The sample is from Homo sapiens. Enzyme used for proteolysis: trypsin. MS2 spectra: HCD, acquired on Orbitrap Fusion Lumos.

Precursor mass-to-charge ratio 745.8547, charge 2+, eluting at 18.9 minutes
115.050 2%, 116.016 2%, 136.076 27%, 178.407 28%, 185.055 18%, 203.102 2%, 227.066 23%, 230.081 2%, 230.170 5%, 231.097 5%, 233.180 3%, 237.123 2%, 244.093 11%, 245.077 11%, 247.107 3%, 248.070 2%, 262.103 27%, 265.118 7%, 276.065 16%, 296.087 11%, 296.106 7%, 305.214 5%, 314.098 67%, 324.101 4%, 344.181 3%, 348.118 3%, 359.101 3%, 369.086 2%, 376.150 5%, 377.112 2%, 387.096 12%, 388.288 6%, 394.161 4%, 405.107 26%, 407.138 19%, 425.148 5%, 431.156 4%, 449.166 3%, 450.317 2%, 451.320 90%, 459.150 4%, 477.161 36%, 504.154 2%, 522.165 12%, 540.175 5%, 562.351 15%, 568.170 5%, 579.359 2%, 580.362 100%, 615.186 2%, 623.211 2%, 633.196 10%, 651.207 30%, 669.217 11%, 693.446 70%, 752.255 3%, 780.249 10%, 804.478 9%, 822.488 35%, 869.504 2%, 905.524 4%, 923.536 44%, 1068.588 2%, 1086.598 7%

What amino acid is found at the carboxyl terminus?
Lysine [K].

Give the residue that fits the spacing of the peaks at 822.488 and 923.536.
Subtraction gives 101.048, which matches the residue mass of threonine (T) (101.048).

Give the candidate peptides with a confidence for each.
[+42.0106]-SDC[+57.0215]YTELEK[+304.2071] (prob. 0.99)

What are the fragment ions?
y2 = 580.362, y1 = 451.320, y3 = 693.446, y5 = 923.536, y4 = 822.488, b5-H2O = 651.207, immonium Y = 136.076, b3 = 405.107, b2-H2O = 227.066, int C[+57.0215]YT-H2O = 407.138, int DC[+57.0215] = 276.065, y2-H2O = 562.351, b3-H2O = 387.096, b5 = 669.217, b2 = 245.077, b6-H2O = 780.249, y4-H2O = 804.478, y6 = 1086.598, int YT = 265.118, int C[+57.0215]Y-CO = 296.106, tag ion = 305.214, int C[+57.0215]YT = 425.148, b4 = 568.170, a4 = 540.175, int YTE-H2O = 376.150, int TE = 231.097, y5-H2O = 905.524, int YTE = 394.161, int C[+57.0215]Y = 324.101, int YT-H2O = 247.107, int TEL = 344.181, int YT-CO = 237.123, int TE-CO = 203.102, int DC[+57.0215]-CO = 248.070, y6-H2O = 1068.588, a3 = 377.112

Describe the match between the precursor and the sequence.
The theoretical m/z is 745.8538, which gives an error of +1.2 ppm.

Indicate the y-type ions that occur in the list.
y1, y2, y3, y4, y5 and y6.

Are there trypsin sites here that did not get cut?
No.